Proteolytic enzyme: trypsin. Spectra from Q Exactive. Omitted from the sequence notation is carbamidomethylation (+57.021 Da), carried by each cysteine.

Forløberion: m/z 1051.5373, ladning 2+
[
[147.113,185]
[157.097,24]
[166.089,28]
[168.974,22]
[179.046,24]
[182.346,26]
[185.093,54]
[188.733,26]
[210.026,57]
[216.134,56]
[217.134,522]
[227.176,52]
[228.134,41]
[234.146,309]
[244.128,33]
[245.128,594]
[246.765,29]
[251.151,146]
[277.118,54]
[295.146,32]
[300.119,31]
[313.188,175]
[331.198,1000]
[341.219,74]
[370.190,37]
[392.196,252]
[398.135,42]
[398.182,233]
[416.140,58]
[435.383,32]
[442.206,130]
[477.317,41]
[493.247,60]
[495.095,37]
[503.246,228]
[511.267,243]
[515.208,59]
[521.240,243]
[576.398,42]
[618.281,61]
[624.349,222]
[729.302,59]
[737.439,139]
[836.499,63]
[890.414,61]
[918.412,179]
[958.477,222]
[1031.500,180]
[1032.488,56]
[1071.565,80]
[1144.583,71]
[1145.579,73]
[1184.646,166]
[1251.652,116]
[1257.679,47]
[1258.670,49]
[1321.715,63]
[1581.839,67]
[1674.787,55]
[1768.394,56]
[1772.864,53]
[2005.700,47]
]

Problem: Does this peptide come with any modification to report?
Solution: No reportable modification.

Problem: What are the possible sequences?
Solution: PFFEPYHLIIVQDGDPSK (confident, 99%)

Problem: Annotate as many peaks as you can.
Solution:
331.20	y3
245.13	b2
217.13	a2
234.15	y2
392.20	b3
511.27	PYHL internal
521.24	b4
398.18	PYH internal
503.25	y5
624.35	PYHLI internal
958.48	y9
147.11	y1
1031.50	b8
918.41	b7
313.19	y3-18
1184.65	y11
251.15	HL internal
737.44	PYHLII internal
1071.57	y10
341.22	IVQ internal
1145.58	b9 iso1
1144.58	b9
1581.84	y14
1321.72	y12
890.41	a7
493.25	a4
729.30	y7-17
416.14	QDGD internal
216.13	y2-18
277.12	FE internal
185.09	PS internal
227.18	LI internal
1257.68	b10
477.32	HLII internal
228.13	VQ internal
295.15	FF internal
300.12	DPS internal
157.10	PS-28 internal

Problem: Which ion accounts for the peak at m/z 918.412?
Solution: The peak at m/z 918.412 is b7: the first 7 residues (PFFEPYH), charge 1+.

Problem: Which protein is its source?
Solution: UDP-arabinopyranose mutase (LOC100783948, I1KWI0), residues 30 to 47 (shared; other genes: 2).